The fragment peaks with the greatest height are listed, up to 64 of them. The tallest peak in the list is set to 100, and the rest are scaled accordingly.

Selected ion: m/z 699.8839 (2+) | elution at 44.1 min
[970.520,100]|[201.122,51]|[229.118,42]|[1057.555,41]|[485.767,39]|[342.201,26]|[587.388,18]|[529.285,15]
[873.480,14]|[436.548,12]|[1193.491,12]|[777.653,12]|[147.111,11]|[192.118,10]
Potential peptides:
  DLLSPGNDVIVTR	0.90
Chemical formula: C60H103N17O21 | Theoretical neutral mass: 1397.7514 Da | Share of listed intensity explained: 86% | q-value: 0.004 | Neutral mass: 1397.753 Da | Residues the ladder does not order: D1-L2, G6-D8, V9-R13
Interpreted peaks: 970.520 = y9; 201.122 = a2; 229.118 = b2; 1057.555 = y10; 485.767 = y9 2+; 342.201 = b3; 587.388 = y5; 529.285 = y10 2+; 873.480 = y8

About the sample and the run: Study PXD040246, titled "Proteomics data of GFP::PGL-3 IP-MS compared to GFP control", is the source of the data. Species of origin: Caenorhabditis elegans. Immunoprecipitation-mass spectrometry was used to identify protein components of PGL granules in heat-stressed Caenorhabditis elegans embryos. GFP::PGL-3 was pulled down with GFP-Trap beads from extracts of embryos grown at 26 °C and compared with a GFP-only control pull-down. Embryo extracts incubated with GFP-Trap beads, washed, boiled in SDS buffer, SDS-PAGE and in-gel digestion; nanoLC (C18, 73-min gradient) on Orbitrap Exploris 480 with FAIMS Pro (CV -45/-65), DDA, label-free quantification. Recorded for this sample: material: embryos; treatment: heat stress (26 °C); extract: GFP-Trap immunoprecipitation. Digested with trypsin. Instrument used: Orbitrap Exploris 480. Fragmentation used: HCD.